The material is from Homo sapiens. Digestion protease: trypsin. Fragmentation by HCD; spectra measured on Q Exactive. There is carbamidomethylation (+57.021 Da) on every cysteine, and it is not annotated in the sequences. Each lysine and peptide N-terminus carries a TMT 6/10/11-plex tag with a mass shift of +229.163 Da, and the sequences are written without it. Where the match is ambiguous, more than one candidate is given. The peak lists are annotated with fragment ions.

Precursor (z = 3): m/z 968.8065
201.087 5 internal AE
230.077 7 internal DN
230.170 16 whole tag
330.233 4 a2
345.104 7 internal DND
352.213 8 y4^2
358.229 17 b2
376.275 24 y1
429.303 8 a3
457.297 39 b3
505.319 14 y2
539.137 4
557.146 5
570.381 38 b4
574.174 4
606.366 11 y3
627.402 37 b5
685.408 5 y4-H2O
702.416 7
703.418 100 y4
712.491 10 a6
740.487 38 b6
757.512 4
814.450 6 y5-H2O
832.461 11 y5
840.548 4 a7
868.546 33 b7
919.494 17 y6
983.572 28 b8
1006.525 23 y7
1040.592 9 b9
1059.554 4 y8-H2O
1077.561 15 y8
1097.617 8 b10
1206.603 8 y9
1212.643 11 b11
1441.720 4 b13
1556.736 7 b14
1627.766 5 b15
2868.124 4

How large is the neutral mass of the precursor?
Neutral mass: 2903.398 Da; formula: (m/z − 1.00728) × 3.

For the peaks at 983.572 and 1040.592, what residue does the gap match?
With a residue mass of 57.021, glycine (G) matches the gap of 57.020.

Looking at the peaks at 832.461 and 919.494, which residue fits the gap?
The spacing of 87.033 matches serine (S), whose residue mass is 87.032.

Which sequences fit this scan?
GAVLGLQDGGDNDDAAEASSEPTEK (confident, 99%)

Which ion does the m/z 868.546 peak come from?
m/z 868.546: b7, the first 7 residues (GAVLGLQ), charge 1+.

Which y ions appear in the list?
y1, y2, y3, y4, y5, y6, y7, y8 and y9.

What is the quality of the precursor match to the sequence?
The m/z calculates to 968.8085, so the error is -2.1 ppm.